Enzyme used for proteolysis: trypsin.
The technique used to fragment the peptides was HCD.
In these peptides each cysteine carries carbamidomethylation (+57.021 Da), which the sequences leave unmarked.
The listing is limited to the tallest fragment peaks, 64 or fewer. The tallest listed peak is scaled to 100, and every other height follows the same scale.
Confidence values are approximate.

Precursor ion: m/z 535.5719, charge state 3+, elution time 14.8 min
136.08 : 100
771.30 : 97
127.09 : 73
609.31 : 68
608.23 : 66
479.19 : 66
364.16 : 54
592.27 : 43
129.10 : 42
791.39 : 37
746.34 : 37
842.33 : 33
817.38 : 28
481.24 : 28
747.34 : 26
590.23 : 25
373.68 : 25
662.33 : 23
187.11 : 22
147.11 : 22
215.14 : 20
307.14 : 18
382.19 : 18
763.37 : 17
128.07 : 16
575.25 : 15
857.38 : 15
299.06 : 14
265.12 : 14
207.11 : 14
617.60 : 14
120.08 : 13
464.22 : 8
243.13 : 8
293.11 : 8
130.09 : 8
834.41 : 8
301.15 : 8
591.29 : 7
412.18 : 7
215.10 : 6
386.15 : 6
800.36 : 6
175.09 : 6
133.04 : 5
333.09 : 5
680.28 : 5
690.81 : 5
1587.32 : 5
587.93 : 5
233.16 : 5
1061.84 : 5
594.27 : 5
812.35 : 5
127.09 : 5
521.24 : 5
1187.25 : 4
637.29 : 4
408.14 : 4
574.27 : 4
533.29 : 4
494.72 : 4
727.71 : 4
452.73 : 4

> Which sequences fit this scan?
KGDYQK(carb)AYEDGCK
Confidence: 95%

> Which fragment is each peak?
136.08 imm. Y
771.30 y6
608.23 y5
479.19 y4
364.16 y3
592.27 b5
129.10 y1-H2O
746.34 b6-NH3
842.33 y7
817.38 b7-NH3
590.23 y5-H2O
373.68 b6-NH3++
147.11 y1
307.14 y2
382.19 b6++
763.37 b6
575.25 b5-NH3
265.12 YE-CO internal
464.22 b4
293.11 YE internal
130.09 y1-NH3
834.41 b7
301.15 b3
386.15 y6++
133.04 imm. C(cam)
333.09 DGC internal

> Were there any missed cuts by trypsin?
Total missed: 1 (after K1).

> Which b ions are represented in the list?
b3, b4, b5, b6 and b7.

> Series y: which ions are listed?
y1, y2, y3, y4, y5, y6 and y7.

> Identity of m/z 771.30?
The ion y6 accounts for m/z 771.30: the last 6 residues (YEDGCK), charge 1+.